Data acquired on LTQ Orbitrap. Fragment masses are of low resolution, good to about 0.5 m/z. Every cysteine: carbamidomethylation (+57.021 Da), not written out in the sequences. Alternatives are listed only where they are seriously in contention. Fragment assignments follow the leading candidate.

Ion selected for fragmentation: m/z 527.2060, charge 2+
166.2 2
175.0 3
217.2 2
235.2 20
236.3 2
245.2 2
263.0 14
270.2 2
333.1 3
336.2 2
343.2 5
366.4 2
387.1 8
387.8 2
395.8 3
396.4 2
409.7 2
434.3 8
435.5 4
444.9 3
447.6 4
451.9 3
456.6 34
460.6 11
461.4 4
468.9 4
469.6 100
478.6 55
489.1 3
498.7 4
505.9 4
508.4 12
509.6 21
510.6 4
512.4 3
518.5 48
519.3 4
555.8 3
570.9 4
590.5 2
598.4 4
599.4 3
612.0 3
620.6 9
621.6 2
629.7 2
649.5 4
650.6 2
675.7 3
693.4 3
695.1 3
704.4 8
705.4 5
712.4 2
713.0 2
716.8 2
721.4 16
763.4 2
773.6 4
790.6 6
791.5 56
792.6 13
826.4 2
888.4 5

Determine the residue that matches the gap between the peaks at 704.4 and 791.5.
Between the peaks lies a gap of 87.1, matching serine (S), for which the residue mass is 87.0.

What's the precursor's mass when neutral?
1052.397 Da, calculated as (m/z − 1.00728) × 2.

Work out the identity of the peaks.
166.2	y1
235.2	a2 or y2-H3PO4
245.2	b2-H2O
263.0	b2
336.2	y3-H3PO4
434.3	y3
469.6	y7^2
478.6	precursor-H3PO4^2
518.5	precursor-H2O^2
620.6	b5
621.6	b5 13C
704.4	y5
705.4	y5 13C
721.4	b6
790.6	b7-H3PO4
791.5	y6
792.6	y6 13C

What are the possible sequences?
DFSNRTS[+79.9663]F [0.95]; alternatively DFSNRT[+79.9663]SF [0.05]
Too few site-determining ions to place the modification firmly.

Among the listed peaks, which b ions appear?
b2, b5 and b6.

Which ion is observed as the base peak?
m/z 469.6 is due to y7^2, that is, the last 7 residues (FSNRTSF), charge 2+.

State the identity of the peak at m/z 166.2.
Identity of m/z 166.2: y1 - the last residue (F), charge 1+.

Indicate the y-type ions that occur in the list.
y1, y3, y5, y6 and y7.